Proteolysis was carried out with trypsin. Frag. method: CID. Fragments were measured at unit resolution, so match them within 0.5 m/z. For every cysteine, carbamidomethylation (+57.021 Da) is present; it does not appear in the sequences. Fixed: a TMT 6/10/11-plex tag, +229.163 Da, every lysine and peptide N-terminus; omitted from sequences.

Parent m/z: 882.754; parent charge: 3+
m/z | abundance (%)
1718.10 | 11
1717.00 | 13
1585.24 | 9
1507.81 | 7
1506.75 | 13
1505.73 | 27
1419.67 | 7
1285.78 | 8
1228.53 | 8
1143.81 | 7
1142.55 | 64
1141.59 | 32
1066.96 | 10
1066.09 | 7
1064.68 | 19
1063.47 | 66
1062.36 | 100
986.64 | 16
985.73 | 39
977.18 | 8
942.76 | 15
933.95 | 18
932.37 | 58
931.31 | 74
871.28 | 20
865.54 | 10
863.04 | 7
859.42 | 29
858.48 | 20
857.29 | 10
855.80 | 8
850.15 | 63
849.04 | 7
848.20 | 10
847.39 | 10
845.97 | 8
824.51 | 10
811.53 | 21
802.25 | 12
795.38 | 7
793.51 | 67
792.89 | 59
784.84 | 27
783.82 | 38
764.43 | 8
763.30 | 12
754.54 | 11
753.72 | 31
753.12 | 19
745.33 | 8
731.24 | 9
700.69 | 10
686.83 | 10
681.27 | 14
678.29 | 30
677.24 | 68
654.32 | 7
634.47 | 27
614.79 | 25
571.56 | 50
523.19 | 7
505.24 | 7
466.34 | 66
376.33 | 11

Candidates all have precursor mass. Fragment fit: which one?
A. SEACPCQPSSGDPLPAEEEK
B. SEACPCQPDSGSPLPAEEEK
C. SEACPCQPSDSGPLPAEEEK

B. How many b and y ions does each candidate match? 18 for A, 21 for B and 19 for C.

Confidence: confident
Assigned peaks:
376.33: y1+ +K
505.24: y2+ +E
763.30: y4+ +EE
931.31: y6+ +PA
466.34: y6++
1141.59: y8+ +PL
571.56: y8++
1228.53: y9+ +S
614.79: y9++
1285.78: y10+ +G
686.83: y11++ +S
792.89: y13++ +PD
857.29: y14++ +Q
985.73: y16++ +PC
677.24: b4+
1062.36: b7+ +PCQ
681.27: b10++ +PDS
1505.73: b12+ +GS
753.72: b12++
802.25: b13++ +P
858.48: b14++ +L
942.76: b16++ +PA
745.33: y4-H2O+
700.69: b11-H2O++
634.47: y3+ or y10-H2O++
678.29: b4+ iso1
1063.47: b7+ iso1
1506.75: b12+ iso1